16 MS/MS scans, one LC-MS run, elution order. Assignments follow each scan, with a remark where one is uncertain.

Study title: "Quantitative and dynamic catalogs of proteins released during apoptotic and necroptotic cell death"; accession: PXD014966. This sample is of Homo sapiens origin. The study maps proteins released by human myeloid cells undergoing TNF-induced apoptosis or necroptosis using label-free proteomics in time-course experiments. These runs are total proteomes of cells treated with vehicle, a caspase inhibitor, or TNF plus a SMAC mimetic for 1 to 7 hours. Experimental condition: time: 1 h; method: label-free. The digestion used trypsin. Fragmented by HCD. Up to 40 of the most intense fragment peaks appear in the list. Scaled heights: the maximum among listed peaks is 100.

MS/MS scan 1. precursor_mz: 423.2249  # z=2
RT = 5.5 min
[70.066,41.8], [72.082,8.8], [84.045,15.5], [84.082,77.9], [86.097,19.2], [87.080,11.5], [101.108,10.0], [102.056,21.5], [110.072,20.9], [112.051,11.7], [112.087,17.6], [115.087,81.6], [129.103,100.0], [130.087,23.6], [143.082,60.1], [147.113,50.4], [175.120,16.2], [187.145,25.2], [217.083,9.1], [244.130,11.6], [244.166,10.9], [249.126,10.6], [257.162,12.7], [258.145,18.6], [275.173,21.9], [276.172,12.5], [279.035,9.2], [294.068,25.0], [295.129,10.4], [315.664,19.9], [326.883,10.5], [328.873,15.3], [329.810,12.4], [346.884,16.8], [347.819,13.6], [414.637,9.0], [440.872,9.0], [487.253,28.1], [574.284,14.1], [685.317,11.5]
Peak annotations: 175.12: y1 +R, 244.13: b2 +KD, 487.25: b4 +DK, 574.28: b5 +S, 101.11: a1, 70.07: imm P, 84.08: imm K-17, 112.09: imm R-17
Suggested sequence: KDDKSPR
Chance of being right: 75%
Alternatives: QKETSPR [10%]
The evidence is split between these peptides.

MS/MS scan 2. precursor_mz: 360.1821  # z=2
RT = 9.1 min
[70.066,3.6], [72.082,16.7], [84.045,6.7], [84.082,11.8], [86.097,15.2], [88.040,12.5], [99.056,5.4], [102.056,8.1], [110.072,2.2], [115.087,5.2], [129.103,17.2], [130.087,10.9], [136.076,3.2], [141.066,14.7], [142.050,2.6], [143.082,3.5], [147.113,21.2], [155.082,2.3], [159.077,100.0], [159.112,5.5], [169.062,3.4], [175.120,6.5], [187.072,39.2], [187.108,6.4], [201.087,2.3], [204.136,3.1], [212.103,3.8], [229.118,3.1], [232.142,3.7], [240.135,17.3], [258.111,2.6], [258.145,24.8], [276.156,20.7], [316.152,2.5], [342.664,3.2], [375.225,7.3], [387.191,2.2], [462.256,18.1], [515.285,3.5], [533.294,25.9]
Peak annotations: 147.11: y1 +K, 276.16: y2 +E, 375.23: y3 +V, 462.26: y4 +S, 533.29: y5 +A, 187.07: b2 +DA, 258.11: b3 +A, 129.10: y1-18, 130.09: y1-17, 258.15: y2-18, 515.29: y5-18, 169.06: b2-18, 88.04: a1, 159.08: a2, 115.09: int AA-28, 143.08: int AA, 159.11: int SV-28, 187.11: int SV, 229.12: int VE, 316.15: int SVE, 387.19: int ASVE, 72.08: imm V, 84.05: imm E-18, 84.08: imm K-17, 102.06: imm E
Suggested sequence: DAASVEK
Chance of being right: 95%
Alternatives: none found
Modifications: none; Molecular formula: C29H50N8O13; Matched intensity: 81%; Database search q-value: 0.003; Species: Homo sapiens

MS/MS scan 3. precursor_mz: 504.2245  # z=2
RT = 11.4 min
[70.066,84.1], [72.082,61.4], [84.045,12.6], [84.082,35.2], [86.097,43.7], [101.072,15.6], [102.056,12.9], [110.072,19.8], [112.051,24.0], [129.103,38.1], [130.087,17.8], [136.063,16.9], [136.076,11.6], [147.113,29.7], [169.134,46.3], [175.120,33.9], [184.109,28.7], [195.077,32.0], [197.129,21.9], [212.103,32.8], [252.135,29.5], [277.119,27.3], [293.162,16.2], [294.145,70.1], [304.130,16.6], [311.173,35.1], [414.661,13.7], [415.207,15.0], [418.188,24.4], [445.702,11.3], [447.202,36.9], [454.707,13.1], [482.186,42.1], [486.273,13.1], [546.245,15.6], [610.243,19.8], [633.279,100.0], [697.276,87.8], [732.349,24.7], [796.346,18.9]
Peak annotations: 175.12: y1 +R, 482.19: y3 +C(cam)M(ox), 610.24: y4 +Q, 697.28: y5 +S, 796.35: y6 +V, 447.20: y7^2 +P, 212.10: b2 +NP, 311.17: b3 +V, 418.19: y3-64, 546.25: y4-64, 633.28: y5-64, 732.35: y6-64, 415.21: y7-64^2, 195.08: b2-17, 293.16: b3-18, 294.15: b3-17, 184.11: a2, 169.13: int PV-28, 197.13: int PV, 70.07: imm P, 72.08: imm V, 84.05: imm Q-17, 101.07: imm Q
Suggested sequence: NPVSQC(cam)M(ox)R
Chance of being right: 99%
Alternatives: none found
Modifications: carbamidomethylation on C6 and oxidation on M7; Molecular formula: C38H66N14O14S2; Matched intensity: 70%; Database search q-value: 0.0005; Species: Homo sapiens

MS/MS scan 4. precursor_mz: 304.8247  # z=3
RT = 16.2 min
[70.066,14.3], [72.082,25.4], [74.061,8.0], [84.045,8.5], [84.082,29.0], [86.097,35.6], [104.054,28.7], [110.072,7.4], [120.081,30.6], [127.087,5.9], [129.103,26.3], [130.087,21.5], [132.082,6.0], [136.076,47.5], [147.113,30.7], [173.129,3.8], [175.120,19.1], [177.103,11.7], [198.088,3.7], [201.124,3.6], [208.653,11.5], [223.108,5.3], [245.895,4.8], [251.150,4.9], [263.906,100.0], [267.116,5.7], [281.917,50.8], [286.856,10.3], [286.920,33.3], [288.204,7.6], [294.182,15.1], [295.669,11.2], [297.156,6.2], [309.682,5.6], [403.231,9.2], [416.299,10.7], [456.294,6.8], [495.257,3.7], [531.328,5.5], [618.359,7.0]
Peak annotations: 147.11: y1 +K, 74.06: y1^2, 416.30: y3 +LR, 208.65: y3^2, 531.33: y4 +D, 618.36: y5 +S, 309.68: y5^2, 129.10: y1-18, 130.09: y1-17, 267.12: a2, 84.08: imm K-17, 86.10: imm L/I, 104.05: imm M, 136.08: imm Y
Suggested sequence: MYSDLRK
Chance of being right: 98%
Alternatives: none found
Modifications: none; Molecular formula: C39H65N11O12S; Matched intensity: 40%; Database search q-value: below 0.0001; Species: Homo sapiens

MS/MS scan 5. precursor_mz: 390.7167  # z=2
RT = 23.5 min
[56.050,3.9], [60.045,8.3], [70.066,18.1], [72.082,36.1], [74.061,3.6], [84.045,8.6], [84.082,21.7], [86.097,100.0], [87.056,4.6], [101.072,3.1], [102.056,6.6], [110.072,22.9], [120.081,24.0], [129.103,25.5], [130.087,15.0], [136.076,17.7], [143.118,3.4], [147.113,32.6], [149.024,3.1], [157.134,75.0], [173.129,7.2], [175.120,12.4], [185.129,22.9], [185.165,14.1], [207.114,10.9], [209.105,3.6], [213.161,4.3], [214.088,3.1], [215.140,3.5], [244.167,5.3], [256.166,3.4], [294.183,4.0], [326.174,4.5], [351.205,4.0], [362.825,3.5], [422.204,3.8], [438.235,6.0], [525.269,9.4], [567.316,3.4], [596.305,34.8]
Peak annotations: 147.11: y1 +K, 294.18: y2 +F, 351.21: y3 +G, 438.24: y4 +S, 525.27: y5 +S, 596.31: y6 +A, 185.13: b2 +AL, 256.17: b3 +A, 129.10: y1-18, 130.09: y1-17, 157.13: a2, 60.05: imm S, 84.08: imm K-17, 86.10: imm L/I, 120.08: imm F
Suggested sequence: ALASSGFK
Chance of being right: 99%
Alternatives: none found
Modifications: none; Molecular formula: C35H57N9O11; Matched intensity: 65%; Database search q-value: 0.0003; Species: Homo sapiens

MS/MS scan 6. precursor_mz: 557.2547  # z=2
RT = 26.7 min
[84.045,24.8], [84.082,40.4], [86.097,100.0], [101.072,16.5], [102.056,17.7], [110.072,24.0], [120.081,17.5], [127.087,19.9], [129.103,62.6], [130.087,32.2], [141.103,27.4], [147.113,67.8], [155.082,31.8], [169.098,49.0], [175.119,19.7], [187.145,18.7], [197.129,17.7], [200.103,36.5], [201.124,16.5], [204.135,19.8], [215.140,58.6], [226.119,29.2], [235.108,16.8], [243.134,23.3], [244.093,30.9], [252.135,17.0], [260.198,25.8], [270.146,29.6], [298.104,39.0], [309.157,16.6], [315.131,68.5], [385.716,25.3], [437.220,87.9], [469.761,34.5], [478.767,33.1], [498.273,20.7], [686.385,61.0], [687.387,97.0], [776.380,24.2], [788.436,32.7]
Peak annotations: 147.11: y1 +K, 260.20: y2 +I, 776.38: y7, 437.22: y8^2 +P, 129.10: y1-18, 130.09: y1-17, 84.05: a1, 84.08: imm K-17, 86.10: imm L/I, 101.07: imm Q, 102.06: imm E
Suggested sequence: (pyro)-QEPGSNEEIK
Chance of being right: 90%
Alternatives: none found
Modifications: cyclisation to pyroglutamate on the N-terminus; Molecular formula: C46H72N12O20; Matched intensity: 35%; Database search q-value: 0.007; Species: Homo sapiens

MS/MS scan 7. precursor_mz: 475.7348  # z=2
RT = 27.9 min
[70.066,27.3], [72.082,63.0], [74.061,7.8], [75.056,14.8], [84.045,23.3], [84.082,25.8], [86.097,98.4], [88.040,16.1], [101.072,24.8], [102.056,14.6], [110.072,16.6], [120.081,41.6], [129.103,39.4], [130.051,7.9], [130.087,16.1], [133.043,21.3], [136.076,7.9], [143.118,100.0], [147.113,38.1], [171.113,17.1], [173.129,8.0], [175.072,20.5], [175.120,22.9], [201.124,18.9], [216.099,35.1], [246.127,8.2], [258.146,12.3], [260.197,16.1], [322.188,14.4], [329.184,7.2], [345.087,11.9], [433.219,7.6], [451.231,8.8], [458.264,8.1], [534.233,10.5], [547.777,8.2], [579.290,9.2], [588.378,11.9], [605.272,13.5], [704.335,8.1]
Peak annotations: 147.11: y1 +K, 588.38: y5, 129.10: y1-18, 130.09: y1-17, 258.15: y2-17, 458.26: y4-17, 345.09: b3-18, 88.04: a1, 175.07: a2, 329.18: int SLQ, 84.05: imm Q-17, 84.08: imm K-17, 86.10: imm L/I, 101.07: imm Q, 133.04: imm C(cam)
Suggested sequence: DSC(cam)ISLQK
Chance of being right: 90%
Alternatives: none found
Modifications: carbamidomethylation on C3; Molecular formula: C38H67N11O15S; Matched intensity: 42%; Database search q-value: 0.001; Species: Homo sapiens

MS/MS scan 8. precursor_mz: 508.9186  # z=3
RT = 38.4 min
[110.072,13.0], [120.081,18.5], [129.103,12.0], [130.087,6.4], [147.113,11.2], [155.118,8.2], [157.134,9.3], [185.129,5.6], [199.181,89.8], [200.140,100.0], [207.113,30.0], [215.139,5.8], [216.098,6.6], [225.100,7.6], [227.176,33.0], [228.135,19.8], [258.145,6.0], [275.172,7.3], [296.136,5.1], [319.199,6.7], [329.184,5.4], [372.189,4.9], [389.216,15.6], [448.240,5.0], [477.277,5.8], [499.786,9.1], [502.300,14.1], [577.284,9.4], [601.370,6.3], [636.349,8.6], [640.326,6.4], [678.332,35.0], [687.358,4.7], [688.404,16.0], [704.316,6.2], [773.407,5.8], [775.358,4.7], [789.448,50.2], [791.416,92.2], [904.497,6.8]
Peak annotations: 147.11: y1 +K, 275.17: y2 +Q, 687.36: y5 +FQH, 129.10: y1-18, 130.09: y1-17, 258.15: y2-17, 207.11: a2, 110.07: imm H, 120.08: imm F
Suggested sequence: SFSQSSTLFQHQK
Chance of being right: 90%
Alternatives: none found
Modifications: none; Molecular formula: C67H101N19O22; Matched intensity: 15%; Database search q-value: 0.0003; Species: Homo sapiens

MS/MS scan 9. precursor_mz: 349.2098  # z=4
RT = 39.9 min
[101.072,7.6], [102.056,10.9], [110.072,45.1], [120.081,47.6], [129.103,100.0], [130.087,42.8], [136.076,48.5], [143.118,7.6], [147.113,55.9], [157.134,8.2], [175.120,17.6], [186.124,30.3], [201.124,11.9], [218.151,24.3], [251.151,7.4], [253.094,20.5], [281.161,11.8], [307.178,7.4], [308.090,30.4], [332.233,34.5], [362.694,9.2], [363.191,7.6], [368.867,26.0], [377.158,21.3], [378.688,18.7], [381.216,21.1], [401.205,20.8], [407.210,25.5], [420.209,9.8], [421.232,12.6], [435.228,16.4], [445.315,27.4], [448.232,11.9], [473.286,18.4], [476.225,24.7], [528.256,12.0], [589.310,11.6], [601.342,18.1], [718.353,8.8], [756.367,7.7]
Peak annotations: 147.11: y1 +K, 332.23: y3 +GK, 445.32: y4 +I, 129.10: y1-18, 130.09: y1-17, 377.16: b3-17, 476.23: b4-17, 589.31: b5-17, 718.35: b6-17, 101.07: a1, 102.06: imm E, 110.07: imm H
Suggested sequence: QQHVIETLIGKK
Chance of being right: 90%
Alternatives: none found
Modifications: none; Molecular formula: C62H108N18O18; Matched intensity: 43%; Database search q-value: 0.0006; Species: Homo sapiens

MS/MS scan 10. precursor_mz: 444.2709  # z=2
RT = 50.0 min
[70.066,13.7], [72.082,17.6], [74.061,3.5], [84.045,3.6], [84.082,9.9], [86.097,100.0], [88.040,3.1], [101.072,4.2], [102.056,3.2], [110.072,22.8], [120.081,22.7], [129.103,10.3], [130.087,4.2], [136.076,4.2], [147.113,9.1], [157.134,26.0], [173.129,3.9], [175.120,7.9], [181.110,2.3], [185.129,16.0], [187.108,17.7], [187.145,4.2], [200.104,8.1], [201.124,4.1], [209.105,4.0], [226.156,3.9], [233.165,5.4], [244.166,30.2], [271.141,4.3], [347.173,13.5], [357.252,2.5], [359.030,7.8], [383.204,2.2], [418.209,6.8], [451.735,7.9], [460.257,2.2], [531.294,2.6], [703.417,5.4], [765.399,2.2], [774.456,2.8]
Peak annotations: 147.11: y1 +K, 244.17: y2 +P, 357.25: y3 +I, 703.42: y6 +AQF, 774.46: y7 +A, 185.13: b2 +LA, 531.29: b5 +AQF, 129.10: y1-18, 130.09: y1-17, 226.16: y2-18, 157.13: a2, 200.10: int AQ, 271.14: int AAQ, 347.17: int AQF, 418.21: int AAQF, 460.26: int AQFI, 70.07: imm P, 84.05: imm Q-17, 84.08: imm K-17, 86.10: imm L/I, 101.07: imm Q, 120.08: imm F
Suggested sequence: LAAQFIPK
Chance of being right: 99%
Alternatives: none found
Modifications: none; Molecular formula: C43H70N10O10; Matched intensity: 71%; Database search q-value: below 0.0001; Species: Homo sapiens

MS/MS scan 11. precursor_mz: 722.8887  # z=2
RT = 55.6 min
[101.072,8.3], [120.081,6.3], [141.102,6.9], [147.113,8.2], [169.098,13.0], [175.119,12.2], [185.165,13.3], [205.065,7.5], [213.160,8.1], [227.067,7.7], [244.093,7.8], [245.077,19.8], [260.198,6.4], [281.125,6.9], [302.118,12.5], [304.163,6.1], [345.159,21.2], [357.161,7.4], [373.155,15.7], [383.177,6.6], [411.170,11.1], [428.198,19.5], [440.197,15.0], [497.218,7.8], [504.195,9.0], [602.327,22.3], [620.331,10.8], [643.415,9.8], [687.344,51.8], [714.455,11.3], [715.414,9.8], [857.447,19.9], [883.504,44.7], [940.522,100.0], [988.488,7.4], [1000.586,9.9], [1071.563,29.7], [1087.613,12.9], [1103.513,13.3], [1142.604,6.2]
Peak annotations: 147.11: y1 +K, 260.20: y2 +I, 643.42: y6, 714.46: y7 +A, 1000.59: y10 +GTQ, 1087.61: y11 +S, 245.08: b2 +ED, 227.07: b2-18, 101.07: imm Q
Suggested sequence: EDLSGTQAGLNVIK
Chance of being right: 90%
Alternatives: none found
Modifications: none; Molecular formula: C61H105N17O23; Matched intensity: 15%; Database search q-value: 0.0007; Species: Homo sapiens

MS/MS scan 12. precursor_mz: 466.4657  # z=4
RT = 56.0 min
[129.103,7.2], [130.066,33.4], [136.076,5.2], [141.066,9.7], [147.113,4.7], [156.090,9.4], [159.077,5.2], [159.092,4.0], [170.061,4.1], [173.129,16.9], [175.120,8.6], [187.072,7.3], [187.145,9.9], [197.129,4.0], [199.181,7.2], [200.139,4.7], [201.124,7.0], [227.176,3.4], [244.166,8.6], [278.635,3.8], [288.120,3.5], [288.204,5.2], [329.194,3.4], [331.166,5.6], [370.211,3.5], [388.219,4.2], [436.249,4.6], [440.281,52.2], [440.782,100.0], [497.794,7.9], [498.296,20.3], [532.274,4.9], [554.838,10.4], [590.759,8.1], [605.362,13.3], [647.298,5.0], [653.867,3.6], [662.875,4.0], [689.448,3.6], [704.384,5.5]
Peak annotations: 175.12: y1 +R, 288.20: y2 +I, 532.27: y4 +DE, 647.30: y5 +D, 136.08: imm Y
Suggested sequence: M(ox)FYEEHLHLDDEIR
Chance of being right: 90%
Alternatives: none found
Modifications: oxidation on M1; Molecular formula: C82H119N21O27S; Matched intensity: 7%; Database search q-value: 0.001; Species: Homo sapiens

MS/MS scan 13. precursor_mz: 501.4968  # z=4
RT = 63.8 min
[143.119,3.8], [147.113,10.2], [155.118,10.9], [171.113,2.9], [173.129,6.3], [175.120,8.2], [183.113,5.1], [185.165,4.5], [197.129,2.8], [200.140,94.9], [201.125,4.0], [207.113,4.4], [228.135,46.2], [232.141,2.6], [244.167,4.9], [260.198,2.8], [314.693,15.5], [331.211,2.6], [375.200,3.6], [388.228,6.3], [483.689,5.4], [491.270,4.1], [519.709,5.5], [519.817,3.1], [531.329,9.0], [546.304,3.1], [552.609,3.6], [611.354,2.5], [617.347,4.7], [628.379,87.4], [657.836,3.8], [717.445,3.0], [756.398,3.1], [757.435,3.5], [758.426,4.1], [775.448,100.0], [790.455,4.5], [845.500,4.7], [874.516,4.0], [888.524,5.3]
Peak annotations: 147.11: y1 +K, 260.20: y2 +L, 491.27: y4 +C(cam)A, 717.45: y6 +LI, 845.50: y8 +GA, 657.84: y13^2, 552.61: y16^3 +FGH
Suggested sequence: M(ox)SIFGHSMGGHGALIC(cam)ALK
Chance of being right: 65%
Alternatives: MSIFGHSM(ox)GGHGALIC(cam)ALK [25%]
The peaks do not settle the modification site.
Species: Homo sapiens

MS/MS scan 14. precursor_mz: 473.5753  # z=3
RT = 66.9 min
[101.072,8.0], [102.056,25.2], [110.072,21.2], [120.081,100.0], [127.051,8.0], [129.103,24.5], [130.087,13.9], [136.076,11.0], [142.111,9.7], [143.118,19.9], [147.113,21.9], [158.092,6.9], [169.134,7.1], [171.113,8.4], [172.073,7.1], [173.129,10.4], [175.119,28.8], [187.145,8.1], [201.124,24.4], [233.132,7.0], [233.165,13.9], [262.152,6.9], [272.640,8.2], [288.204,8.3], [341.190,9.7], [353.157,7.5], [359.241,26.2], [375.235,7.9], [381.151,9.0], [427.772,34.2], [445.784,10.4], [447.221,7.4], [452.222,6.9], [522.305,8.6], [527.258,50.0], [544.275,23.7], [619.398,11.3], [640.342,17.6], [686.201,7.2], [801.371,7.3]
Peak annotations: 147.11: y1 +K, 341.19: y3 +GH, 527.26: y5 +GE, 640.34: y6 +I, 172.07: b2 +GN, 129.10: y1-18, 130.09: y1-17, 452.22: y4-18, 381.15: int GEGH, 102.06: imm E, 110.07: imm H, 120.08: imm F
Suggested sequence: GNM(ox)LFSLIGEGHK
Chance of being right: 90%
Alternatives: none found
Modifications: oxidation on M3; Molecular formula: C62H99N17O19S; Matched intensity: 47%; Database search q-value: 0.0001; Species: Homo sapiens

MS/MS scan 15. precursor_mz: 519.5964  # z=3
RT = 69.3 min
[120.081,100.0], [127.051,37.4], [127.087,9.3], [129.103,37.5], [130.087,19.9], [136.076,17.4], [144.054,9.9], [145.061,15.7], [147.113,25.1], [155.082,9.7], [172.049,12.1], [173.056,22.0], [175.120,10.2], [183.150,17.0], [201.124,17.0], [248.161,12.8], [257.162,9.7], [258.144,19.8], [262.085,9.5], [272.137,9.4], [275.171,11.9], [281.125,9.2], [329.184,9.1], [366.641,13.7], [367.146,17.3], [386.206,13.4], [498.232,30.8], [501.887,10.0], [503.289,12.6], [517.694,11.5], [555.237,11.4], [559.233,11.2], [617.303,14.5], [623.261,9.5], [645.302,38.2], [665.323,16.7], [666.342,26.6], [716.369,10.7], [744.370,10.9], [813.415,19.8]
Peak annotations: 147.11: y1 +K, 503.29: y4 +DQL, 666.34: y5 +Y, 813.42: y6 +F, 272.14: b2 +RD, 498.23: b4 +PE, 645.30: b5 +F, 744.37: b6 +V, 129.10: y1-18, 130.09: y1-17, 617.30: a5, 120.08: imm F, 136.08: imm Y
Suggested sequence: RDPEFVFYDQLK
Chance of being right: 80%
Alternatives: RDPEFVFYDLQK [15%]
The order of two neighbouring residues is in doubt.

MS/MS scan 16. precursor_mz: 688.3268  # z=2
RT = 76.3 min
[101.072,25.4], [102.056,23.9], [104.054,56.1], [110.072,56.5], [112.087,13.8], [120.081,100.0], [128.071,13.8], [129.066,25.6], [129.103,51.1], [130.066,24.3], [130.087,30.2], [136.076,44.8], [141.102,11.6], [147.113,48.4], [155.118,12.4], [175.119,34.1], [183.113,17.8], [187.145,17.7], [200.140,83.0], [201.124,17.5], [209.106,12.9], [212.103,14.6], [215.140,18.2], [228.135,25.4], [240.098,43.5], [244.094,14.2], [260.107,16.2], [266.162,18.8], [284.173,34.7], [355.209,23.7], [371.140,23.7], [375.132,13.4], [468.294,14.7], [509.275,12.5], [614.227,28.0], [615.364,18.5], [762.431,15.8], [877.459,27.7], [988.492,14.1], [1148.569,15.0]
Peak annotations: 147.11: y1 +K, 284.17: y2 +H, 355.21: y3 +A, 468.29: y4 +L, 615.36: y5 +F, 762.43: y6 +F, 877.46: y7 +D, 240.10: b2 +(pyro)-QQ, 371.14: b3 +M, 614.23: b5 +QD, 129.10: y1-18, 130.09: y1-17, 266.16: y2-18, 988.49: y8-17, 212.10: a2, 209.11: int AH, 244.09: int QD, 260.11: int QM, 375.13: int MQD, 101.07: imm Q, 104.05: imm M, 110.07: imm H, 120.08: imm F
Suggested sequence: (pyro)-QQMQDFFLAHK
Chance of being right: 99%
Alternatives: none found
Modifications: cyclisation to pyroglutamate on the N-terminus; Molecular formula: C63H90N16O17S; Matched intensity: 63%; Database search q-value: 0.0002; Species: Homo sapiens